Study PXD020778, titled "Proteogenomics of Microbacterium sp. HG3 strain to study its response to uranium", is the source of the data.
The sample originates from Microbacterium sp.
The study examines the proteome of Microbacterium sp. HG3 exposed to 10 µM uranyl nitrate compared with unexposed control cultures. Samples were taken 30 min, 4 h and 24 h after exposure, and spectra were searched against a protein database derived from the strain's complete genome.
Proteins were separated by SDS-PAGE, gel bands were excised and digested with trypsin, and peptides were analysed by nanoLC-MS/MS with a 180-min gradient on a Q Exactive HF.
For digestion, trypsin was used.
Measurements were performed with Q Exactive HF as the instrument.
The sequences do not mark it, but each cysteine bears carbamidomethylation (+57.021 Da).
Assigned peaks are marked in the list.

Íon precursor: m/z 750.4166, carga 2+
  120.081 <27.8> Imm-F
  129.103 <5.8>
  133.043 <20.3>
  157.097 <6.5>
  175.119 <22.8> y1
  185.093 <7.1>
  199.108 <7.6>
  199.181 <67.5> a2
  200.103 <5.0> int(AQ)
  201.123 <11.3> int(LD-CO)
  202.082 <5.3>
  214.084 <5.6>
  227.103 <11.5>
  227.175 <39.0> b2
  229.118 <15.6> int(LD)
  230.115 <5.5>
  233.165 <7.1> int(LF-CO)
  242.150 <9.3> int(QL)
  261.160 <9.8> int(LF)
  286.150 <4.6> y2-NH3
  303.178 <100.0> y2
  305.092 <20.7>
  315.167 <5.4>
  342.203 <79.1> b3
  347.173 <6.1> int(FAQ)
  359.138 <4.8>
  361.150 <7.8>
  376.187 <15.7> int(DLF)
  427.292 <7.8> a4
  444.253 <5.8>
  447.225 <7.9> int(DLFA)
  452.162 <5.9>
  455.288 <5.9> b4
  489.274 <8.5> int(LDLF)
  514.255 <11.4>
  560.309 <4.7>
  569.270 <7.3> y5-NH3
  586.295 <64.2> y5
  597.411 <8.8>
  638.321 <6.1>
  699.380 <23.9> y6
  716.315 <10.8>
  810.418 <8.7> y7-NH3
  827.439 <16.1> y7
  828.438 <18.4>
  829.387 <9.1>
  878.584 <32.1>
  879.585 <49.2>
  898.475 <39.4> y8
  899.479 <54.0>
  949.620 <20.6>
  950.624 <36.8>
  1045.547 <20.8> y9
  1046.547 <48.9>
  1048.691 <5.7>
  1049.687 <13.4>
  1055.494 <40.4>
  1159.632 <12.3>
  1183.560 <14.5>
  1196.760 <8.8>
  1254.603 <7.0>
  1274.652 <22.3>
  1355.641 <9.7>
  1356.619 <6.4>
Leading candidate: LLDLFAQLPADQR
Posterior probability: 99%
Runners-up: none
Mods: none | Calculated monoisotopic mass: 1498.8144 Da | Error: +2.8 ppm | Backbone bonds with an ion: 9 of 12 | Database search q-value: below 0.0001 | Measured neutral mass: 1498.819 Da
Likely co-fragmented peptide: SGCFVAPAIPVLLR [z=2] - b3 305.092; b4 452.162; y5 597.411; y8 878.584; y9 949.620; y10 1048.691